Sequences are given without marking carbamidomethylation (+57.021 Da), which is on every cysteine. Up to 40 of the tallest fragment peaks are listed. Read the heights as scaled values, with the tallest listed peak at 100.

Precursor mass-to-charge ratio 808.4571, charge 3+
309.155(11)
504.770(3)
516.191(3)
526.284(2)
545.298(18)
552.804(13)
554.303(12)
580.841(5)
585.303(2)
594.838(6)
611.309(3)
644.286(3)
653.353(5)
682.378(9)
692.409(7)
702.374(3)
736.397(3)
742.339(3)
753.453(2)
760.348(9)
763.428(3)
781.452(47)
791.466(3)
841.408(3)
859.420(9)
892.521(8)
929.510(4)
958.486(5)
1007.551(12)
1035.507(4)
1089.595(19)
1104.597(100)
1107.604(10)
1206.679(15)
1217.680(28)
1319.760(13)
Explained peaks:
  692.409 y_6
  791.466 y_7 +V
  892.521 y_8 +T
  1007.551 y_9 +D
  1104.597 y_10 +P
  552.804 y_10²⁺
  1217.680 y_11 +L
  682.378 b_6
  781.452 b_7 +V
  1107.604 b_10 +PQT
  554.303 b_10²⁺
  1206.679 b_11 +V
  1319.760 b_12 +L
  1089.595 b_20²⁺
  763.428 b_7-H2O
  545.298 b_10-H2O²⁺
  594.838 b_11-H2O²⁺
  753.453 a_7
  653.353 PVDIEV internal
Assignment: KPVDIEVPQTVLPDTVFEAVVK
Confidence: 0.90
Other candidates: none found
Mods: none | Precursor error: +5.6 ppm | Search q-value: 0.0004 | Neutral mass: 2422.349 Da | Termini: one end was not made by the enzyme

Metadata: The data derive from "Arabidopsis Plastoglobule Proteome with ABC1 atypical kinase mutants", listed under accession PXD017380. Sample origin: Arabidopsis thaliana. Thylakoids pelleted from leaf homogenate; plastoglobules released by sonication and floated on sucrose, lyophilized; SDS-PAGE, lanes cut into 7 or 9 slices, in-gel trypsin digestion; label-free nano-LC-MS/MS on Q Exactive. Recorded for this sample: strain: Col-0; time: 2.5 weeks growth; medium: soil, 16 hour photoperiod. Proteins were cut into peptides with trypsin. Note that the instrument was Q Exactive.